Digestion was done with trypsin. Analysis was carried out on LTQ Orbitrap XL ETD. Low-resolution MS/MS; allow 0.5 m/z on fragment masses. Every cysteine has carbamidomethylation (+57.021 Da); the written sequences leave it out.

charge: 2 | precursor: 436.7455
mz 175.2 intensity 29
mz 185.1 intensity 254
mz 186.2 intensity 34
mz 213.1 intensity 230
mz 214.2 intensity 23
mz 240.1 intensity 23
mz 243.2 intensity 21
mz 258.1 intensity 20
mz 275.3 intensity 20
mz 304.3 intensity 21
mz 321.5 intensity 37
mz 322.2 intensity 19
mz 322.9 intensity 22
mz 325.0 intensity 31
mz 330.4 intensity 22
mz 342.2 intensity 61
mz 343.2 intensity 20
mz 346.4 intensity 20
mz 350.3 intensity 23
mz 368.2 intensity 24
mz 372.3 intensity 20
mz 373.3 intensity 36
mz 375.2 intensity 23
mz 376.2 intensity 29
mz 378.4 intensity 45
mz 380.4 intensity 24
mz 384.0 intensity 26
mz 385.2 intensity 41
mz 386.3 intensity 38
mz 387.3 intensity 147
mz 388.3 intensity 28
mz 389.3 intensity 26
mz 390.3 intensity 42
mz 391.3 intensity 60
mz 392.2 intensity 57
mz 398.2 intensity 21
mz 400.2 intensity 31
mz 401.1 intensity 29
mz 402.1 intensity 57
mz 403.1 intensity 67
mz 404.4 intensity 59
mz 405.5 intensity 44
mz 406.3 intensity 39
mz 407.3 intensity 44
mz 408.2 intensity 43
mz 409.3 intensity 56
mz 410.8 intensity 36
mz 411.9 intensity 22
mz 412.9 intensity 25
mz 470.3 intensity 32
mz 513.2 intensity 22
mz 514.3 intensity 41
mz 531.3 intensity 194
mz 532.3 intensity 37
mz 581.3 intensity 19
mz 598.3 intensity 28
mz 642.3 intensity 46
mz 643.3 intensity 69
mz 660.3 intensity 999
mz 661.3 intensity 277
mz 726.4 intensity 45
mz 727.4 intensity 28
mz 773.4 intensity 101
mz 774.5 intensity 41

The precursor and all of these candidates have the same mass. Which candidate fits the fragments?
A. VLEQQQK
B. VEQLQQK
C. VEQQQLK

VLEQQQK, choice A.

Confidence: 99%
Annotation:
  275.3 y2
  403.1 y3
  531.3 y4
  660.3 y5
  773.4 y6
  387.3 y6(2+)
  213.1 b2
  342.2 b3
  470.3 b4
  598.3 b5
  726.4 b6
  258.1 y2-17
  385.2 y3-18
  514.3 y4-17
  642.3 y5-18
  643.3 y5-17
  581.3 b5-17
  185.1 a2
  532.3 y4 isotope
  661.3 y5 isotope
  727.4 b6 isotope
  774.5 y6 isotope